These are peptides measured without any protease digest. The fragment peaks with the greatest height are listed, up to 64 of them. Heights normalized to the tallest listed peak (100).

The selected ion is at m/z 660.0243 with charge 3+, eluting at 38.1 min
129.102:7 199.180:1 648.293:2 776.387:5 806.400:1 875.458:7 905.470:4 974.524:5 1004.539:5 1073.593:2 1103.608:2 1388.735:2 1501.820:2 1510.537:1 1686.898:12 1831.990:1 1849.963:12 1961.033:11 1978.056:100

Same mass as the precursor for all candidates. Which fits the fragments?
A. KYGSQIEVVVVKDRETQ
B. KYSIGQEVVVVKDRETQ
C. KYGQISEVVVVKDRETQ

Choice C, KYGQISEVVVVKDRETQ.

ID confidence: 0.99
Annotation: 648.293 (y5), 776.387 (y6), 806.400 (b7), 875.458 (y7), 905.470 (b8), 974.524 (y8), 1004.539 (b9), 1073.593 (y9), 1103.608 (b10), 1388.735 (y12), 1501.820 (y13), 1686.898 (y15), 1831.990 (b16), 1849.963 (y16), 1978.056 (prec)